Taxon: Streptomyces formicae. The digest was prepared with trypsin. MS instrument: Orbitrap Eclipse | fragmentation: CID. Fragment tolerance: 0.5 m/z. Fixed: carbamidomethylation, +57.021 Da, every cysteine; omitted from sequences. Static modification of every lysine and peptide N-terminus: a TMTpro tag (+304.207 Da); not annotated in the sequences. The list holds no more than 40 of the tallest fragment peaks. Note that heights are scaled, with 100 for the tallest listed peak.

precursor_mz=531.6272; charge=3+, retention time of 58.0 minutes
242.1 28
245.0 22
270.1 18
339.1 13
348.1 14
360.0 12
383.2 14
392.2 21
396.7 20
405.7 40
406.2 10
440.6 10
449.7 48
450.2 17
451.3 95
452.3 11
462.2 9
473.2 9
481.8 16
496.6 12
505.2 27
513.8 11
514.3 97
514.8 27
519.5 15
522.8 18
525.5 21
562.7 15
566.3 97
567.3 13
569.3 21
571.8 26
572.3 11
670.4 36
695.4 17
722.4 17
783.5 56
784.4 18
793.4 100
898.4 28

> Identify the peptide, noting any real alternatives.
TYTLDEDK
Posterior probability: 99%

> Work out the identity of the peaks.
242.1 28 ?
245.0 22 ?
270.1 18 ?
339.1 13 ?
348.1 14 ?
360.0 12 ?
383.2 14 b4-H2O++
392.2 21 b4++
396.7 20 ?
405.7 40 y4++
406.2 10 b1+
440.6 10 ?
449.7 48 b5++
450.2 17 ?
451.3 95 y1+
452.3 11 y1+ isotope
462.2 9 y5++
473.2 9 ?
481.8 16 ?
496.6 12 ?
505.2 27 ?
513.8 11 ?
514.3 97 b6++
514.8 27 ?
519.5 15 ?
522.8 18 ?
525.5 21 ?
562.7 15 b7-H2O++
566.3 97 y2+
567.3 13 y2+ isotope
569.3 21 b2+
571.8 26 b7++
572.3 11 ?
670.4 36 b3+
695.4 17 y3+
722.4 17 ?
783.5 56 b4+
784.4 18 b4+ isotope
793.4 100 y4-NH3+
898.4 28 b5+

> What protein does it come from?
Uncharacterized protein (KY5_5137, A0A291QFD8), residues 229 to 236.

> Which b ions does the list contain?
b1, b2, b3, b4, b5, b6 and b7.

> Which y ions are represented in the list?
y1, y2, y3, y4 and y5.

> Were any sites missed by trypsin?
Missed cleavages: none.